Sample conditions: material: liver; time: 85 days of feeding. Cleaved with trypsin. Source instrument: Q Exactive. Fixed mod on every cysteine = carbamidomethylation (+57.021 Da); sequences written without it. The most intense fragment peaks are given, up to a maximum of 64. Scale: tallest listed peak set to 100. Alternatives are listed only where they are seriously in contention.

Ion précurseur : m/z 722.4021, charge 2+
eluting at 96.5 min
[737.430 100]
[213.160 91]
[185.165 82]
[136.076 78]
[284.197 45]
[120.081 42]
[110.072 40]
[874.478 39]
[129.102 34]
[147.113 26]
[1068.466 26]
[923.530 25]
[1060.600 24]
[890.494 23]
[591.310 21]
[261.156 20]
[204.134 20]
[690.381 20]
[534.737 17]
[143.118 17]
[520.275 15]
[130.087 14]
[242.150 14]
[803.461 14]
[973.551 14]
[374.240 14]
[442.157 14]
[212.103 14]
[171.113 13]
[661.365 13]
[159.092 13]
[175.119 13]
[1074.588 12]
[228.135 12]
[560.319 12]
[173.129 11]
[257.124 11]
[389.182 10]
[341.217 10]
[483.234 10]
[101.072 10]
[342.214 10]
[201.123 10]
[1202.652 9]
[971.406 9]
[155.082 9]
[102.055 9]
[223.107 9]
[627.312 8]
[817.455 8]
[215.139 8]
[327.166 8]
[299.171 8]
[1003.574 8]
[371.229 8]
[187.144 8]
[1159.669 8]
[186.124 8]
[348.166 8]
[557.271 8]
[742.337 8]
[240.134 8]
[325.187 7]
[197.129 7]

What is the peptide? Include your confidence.
1) GALGATVGGVTWIGGK, probability 99%

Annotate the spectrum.
101.072 a2
129.102 y1-H2O
130.087 y1-NH3
147.113 y1
159.092 immonium W
186.124 y2-H2O
204.134 y2
242.150 b3
261.156 y3
299.171 b4
374.240 y4
560.319 y5
661.365 y6
817.455 y8
874.478 y9
973.551 y10
1074.588 y11
1202.652 y13

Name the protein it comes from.
Transmembrane protein 263 (tmem263, A0A8C4IDG4), residues 49 to 64.